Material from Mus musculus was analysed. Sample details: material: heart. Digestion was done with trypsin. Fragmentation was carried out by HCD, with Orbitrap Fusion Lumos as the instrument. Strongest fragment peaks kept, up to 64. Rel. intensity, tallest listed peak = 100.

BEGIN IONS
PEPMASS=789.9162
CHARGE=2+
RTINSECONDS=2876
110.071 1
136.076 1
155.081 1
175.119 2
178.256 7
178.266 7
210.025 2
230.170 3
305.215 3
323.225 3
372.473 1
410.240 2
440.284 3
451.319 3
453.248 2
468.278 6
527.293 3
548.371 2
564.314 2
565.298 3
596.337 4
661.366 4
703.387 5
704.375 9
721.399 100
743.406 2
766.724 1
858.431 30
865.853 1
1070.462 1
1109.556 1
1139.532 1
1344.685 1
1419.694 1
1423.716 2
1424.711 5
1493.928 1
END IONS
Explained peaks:
- y1, 175.119
- y5, 527.293
- y7, 721.399
- b1, 468.278
- b2, 596.337
- b3, 743.406
- b4, 858.431
- b7, 1109.556
- y4-NH3, 453.248
- y7-H2O, 703.387
- y7-NH3, 704.375
- a1, 440.284
- internal-PG, 155.081
- imm. Y, 136.076
- whole tag, 305.215
Suggested sequence: (+304.21)-YQFDPPGPPTR (0.99)
PTMs: a TMTpro tag on the N-terminus
Elemental formula: C67[13C]7H108N16[15N]2O20
Monoisotopic mass: 1577.8163 Da
Precursor error: +1.0 ppm
Matched intensity: 77%
Organism: Mus musculus
Neutral mass: 1577.818 Da